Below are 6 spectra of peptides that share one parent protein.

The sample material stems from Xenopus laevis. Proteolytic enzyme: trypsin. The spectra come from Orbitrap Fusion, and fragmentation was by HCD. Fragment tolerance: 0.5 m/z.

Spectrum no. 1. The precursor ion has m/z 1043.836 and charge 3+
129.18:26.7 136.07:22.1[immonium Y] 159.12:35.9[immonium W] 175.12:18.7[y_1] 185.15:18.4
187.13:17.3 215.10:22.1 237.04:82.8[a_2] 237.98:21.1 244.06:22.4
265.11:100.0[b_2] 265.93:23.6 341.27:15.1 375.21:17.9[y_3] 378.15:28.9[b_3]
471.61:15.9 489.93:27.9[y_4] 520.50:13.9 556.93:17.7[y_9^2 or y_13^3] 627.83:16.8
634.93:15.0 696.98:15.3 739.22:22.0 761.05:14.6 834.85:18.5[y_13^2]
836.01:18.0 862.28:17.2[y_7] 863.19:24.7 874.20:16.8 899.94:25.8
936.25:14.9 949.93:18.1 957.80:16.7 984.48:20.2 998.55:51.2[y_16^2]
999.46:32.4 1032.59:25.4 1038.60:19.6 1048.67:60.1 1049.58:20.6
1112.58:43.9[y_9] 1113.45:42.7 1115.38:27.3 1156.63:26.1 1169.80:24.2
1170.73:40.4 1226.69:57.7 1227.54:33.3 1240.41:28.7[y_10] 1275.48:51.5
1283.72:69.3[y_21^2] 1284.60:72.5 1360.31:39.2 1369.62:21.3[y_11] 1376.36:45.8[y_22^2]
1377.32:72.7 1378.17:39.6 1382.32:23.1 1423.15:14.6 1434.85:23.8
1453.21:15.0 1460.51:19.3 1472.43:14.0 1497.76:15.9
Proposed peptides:
- TYLWDNNQVVVEWLEKHLNEEDEAR	99%

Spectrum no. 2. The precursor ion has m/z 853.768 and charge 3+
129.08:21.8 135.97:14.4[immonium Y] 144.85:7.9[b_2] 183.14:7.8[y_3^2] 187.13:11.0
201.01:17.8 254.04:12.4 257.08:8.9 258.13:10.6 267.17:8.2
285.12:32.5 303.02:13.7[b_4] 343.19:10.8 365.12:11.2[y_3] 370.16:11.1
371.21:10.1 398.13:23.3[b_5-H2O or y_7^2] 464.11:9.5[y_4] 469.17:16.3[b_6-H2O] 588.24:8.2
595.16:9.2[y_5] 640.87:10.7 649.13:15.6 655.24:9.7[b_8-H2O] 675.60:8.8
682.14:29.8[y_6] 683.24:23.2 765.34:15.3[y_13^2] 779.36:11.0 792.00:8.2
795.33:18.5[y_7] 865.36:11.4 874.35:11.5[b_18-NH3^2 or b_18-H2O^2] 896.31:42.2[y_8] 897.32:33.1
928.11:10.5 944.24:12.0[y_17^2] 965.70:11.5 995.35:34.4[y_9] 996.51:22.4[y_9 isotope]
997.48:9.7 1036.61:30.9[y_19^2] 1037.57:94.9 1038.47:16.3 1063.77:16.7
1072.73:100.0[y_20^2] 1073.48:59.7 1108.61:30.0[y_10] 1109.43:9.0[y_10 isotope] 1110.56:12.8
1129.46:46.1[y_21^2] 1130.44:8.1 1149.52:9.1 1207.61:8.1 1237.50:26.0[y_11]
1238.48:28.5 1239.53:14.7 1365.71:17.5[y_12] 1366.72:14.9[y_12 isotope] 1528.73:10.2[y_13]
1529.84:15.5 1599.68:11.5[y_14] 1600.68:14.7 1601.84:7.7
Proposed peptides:
- GSGTIAGESSLAYKEIVTISMVSCR	99%

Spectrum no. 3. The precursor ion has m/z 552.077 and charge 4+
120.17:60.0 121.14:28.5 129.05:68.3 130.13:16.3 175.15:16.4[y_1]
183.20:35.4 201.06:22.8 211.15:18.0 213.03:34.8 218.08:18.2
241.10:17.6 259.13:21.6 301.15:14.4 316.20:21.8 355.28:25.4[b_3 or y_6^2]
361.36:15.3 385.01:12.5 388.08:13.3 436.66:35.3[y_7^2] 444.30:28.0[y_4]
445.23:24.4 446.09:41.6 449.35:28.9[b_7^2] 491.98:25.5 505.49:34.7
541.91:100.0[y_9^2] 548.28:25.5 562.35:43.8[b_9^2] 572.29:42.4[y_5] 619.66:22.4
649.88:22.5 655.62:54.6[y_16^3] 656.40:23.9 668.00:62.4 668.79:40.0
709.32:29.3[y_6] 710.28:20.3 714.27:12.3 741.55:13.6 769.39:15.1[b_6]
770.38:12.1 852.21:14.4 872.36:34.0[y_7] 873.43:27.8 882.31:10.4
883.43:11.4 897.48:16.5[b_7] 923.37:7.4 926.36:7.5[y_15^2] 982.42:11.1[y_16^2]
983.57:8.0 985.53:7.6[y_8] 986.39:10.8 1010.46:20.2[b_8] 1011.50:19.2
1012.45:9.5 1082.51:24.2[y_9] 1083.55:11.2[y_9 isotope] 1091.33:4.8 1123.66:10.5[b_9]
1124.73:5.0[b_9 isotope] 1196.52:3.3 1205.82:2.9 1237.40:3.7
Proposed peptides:
- LKLREEQLLPIYHQVAVR	99%

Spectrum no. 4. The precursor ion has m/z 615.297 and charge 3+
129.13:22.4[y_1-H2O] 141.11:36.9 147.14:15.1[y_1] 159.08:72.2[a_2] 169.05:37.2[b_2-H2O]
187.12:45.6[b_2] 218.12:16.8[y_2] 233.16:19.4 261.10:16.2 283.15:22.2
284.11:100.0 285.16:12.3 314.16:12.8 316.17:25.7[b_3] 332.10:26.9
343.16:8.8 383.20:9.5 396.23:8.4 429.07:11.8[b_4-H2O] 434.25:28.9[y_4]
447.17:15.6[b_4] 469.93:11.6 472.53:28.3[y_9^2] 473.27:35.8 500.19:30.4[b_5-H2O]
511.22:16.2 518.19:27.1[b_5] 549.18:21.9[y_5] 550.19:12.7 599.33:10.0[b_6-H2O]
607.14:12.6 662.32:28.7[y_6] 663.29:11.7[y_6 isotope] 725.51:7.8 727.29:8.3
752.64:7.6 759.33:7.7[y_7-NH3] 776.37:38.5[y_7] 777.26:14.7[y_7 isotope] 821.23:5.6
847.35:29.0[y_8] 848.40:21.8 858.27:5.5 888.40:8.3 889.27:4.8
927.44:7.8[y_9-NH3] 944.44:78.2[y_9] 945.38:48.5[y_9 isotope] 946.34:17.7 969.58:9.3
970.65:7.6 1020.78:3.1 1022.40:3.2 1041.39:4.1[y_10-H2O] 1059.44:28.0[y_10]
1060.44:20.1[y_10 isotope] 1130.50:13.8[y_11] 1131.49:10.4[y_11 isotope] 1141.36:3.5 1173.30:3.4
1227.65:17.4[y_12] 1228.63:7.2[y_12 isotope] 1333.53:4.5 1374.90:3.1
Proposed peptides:
- SVEMAVPADPANLDSEAK	99%

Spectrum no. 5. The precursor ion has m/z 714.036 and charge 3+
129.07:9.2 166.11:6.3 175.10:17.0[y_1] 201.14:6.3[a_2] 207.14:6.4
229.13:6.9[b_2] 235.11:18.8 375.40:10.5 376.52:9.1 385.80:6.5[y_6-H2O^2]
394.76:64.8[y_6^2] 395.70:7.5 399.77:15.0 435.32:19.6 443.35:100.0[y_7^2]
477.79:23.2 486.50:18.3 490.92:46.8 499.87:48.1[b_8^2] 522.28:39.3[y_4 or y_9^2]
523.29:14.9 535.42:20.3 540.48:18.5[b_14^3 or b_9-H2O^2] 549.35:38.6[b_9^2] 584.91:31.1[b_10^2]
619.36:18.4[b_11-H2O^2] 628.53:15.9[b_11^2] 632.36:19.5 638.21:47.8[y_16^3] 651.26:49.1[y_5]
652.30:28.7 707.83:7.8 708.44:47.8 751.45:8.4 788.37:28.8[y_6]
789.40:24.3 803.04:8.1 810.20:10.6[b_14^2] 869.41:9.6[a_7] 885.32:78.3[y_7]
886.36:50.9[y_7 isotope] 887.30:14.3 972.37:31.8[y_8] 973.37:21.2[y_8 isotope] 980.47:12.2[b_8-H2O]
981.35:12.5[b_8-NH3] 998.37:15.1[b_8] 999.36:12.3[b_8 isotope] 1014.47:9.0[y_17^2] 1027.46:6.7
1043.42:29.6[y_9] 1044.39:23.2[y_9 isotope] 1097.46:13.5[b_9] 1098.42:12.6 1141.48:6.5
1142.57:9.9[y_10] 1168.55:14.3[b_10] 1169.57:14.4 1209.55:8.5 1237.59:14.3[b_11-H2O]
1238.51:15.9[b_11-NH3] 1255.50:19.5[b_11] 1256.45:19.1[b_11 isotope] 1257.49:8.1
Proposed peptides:
- LDLHRDFTVASPHEFVTR	99%

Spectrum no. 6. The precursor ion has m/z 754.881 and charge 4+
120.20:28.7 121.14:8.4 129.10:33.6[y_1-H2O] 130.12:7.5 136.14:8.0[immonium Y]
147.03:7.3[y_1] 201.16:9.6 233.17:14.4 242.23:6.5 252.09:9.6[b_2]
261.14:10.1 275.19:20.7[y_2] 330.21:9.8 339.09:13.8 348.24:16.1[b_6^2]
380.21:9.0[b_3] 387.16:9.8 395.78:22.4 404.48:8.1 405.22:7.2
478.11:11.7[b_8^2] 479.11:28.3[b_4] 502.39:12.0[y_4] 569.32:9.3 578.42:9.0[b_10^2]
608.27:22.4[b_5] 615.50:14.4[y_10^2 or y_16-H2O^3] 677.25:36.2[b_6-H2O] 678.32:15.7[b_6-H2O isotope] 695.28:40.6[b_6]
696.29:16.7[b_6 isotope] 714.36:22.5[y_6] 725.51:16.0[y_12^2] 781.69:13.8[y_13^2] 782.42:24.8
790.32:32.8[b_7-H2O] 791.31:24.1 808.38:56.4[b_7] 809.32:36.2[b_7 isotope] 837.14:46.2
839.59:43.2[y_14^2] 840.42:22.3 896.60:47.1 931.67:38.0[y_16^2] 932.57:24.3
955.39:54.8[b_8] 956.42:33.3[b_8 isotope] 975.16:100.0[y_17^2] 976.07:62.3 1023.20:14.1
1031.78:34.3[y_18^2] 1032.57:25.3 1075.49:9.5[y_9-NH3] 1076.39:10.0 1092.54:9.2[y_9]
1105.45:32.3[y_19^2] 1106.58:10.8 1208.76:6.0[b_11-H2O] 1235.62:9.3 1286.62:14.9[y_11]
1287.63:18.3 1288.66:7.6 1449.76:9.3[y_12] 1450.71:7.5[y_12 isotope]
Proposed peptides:
- HNQVESIFLSAIDLYGHQFCPDNLKK	99%

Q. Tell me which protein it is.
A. acetyl-CoA carboxylase (LOC108715603, A0A1L8HZX3).